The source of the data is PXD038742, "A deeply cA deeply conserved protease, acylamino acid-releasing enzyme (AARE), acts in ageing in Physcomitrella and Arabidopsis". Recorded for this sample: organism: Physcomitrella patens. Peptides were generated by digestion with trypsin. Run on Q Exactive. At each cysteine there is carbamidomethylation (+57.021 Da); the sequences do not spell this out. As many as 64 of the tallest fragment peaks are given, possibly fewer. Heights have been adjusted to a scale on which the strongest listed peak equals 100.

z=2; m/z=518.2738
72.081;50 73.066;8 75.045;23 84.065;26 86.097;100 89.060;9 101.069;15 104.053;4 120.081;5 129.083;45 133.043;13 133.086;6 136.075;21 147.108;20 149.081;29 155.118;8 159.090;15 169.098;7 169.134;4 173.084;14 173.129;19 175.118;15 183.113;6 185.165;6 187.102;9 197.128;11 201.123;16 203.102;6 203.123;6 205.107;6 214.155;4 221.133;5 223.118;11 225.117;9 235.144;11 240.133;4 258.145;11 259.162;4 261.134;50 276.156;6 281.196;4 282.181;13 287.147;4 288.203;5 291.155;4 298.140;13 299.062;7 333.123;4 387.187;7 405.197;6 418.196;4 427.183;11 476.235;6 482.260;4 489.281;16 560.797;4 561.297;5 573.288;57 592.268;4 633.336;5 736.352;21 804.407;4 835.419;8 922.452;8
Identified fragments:
276.156: y2 +EK
405.197: y3 +E
476.235: y4 +A
573.288: y5 +P
287.147: y5²⁺
736.352: y6 +Y
835.419: y7 +V
922.452: y8 +S
201.123: b2 +IS
258.145: y2-H2O
387.187: y3-H2O
183.113: b2-H2O
282.181: b3-H2O
173.129: a2
169.098: int. PA
298.140: int. PAE
427.183: int. PAEE
72.081: immonium V
86.097: immonium L/I
136.075: immonium Y
Top candidate: ISVYPAEEK
Certainty: confident, 99%
Modifications: none; Elemental formula: C47H74N10O16; Mass error: +4.5 ppm; Intensity explained: 45%; Bonds covered: 7 of 8; Source protein: Large ribosomal subunit protein bL27c (LOC112295195, A9RNJ1); Stretches of unproven order: E8-K9